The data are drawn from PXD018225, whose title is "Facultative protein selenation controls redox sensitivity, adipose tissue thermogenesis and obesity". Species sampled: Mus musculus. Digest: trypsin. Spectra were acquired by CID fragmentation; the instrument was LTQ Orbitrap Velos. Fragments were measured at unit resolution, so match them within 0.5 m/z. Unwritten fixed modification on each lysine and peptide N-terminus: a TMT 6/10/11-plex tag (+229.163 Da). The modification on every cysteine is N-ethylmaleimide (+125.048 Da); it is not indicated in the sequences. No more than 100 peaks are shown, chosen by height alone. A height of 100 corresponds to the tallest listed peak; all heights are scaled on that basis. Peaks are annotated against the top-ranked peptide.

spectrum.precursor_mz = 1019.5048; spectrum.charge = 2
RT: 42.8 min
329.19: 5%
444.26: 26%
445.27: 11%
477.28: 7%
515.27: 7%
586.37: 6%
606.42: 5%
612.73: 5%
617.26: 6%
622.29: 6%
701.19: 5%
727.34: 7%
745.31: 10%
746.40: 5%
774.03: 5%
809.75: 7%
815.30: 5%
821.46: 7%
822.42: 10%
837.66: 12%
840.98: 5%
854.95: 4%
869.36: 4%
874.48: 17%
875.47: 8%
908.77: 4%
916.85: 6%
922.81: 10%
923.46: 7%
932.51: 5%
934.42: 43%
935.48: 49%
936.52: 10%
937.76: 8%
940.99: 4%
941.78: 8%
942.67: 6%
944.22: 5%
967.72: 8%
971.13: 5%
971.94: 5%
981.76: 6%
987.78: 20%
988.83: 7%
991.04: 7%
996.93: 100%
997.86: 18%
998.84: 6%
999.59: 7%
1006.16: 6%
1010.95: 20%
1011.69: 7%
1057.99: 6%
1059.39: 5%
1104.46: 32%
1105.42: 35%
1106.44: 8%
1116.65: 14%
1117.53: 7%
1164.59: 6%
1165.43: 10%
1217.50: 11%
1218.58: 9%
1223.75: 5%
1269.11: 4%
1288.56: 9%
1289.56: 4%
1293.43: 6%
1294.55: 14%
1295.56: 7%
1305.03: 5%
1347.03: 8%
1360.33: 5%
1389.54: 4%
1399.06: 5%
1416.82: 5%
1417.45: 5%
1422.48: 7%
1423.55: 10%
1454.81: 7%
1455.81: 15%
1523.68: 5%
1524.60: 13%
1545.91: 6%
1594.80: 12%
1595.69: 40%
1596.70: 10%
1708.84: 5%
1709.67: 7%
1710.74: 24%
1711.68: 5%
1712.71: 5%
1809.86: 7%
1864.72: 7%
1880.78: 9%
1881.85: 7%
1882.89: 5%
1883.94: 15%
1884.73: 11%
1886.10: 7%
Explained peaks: y_5 (622.29) | y_7 +AQ (821.46) | y_8 +L (934.42) | y_10 +S[Formyl]D (1164.59) | y_13 +TEE (1523.68) | y_14 +A (1594.80) | y_15 +D (1709.67) | b_1 +V (329.19) | b_2 +D (444.26) | b_3 +A (515.27) | b_5 +TE (745.31) | b_6 +E (874.48) | b_8 +S[Formyl]D (1104.46) | b_9 +L (1217.50) | b_10 +A (1288.56) | b_11 +Q (1416.82) | y_4-NH3 (477.28) | b_5-H2O (727.34) | b_5 M+1 (746.40) | b_6 M+1 (875.47) | b_9 M+1 (1218.58) | b_10 M+1 (1289.56)
Candidate sequences:
* VDATEES[Formyl]DLAQQYGVR - high
Calculated mass: 2036.9854 Da | Precursor error: +4.7 ppm | Matched intensity: 24% | Cleavages seen: 9 of 15 | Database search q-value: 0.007 | From protein: Protein disulfide-isomerase (P4hb, P09103) | Position in protein: 84-99 | Observed mass: 2036.995 Da